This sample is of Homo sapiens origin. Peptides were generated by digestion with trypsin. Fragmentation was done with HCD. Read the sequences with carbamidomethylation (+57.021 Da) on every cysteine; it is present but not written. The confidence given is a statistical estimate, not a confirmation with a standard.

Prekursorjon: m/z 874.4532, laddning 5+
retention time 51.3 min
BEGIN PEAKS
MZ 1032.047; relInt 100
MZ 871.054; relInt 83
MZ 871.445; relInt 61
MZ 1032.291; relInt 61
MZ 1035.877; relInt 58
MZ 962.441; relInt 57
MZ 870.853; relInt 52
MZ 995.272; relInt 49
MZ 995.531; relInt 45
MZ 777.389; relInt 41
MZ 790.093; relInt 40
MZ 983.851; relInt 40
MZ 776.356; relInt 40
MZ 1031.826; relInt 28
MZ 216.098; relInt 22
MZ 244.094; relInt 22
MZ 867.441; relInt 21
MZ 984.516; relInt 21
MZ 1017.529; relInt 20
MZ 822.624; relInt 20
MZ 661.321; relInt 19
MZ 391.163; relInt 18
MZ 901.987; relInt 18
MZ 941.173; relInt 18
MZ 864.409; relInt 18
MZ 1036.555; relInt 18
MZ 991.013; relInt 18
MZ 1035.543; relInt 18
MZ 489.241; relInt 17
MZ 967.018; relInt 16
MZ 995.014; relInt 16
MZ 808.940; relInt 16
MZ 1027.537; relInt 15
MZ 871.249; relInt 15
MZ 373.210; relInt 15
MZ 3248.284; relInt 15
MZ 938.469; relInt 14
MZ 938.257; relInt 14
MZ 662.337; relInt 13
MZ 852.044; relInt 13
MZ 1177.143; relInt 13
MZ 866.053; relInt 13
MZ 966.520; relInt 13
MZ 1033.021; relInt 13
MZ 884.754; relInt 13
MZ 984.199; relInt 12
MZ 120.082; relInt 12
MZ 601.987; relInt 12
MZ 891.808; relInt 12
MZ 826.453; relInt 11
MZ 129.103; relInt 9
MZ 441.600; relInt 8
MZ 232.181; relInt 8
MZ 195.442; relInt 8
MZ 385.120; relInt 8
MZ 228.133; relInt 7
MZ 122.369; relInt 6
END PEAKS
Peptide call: NEFNLESKSTIGVEFATRSIQVDGKTIKAQIWDTAGQER at M+1 [tentative]
Precursor neutral mass: 4367.230 Da (M+1 peak)
Matched peaks: immonium F at 120.082, a2 at 216.098, b2 at 244.094, b3 at 391.163, y4 at 489.241, y6 at 661.321, y7 at 776.356, p-NH3^5+ at 870.853, p-NH3^5+ isotope at 871.054, p-NH3^5+ 2nd isotope at 871.249, p-NH3^5+ 3rd isotope at 871.445, b8 at 962.441, y28^3+ at 1035.543, y28^3+ isotope at 1035.877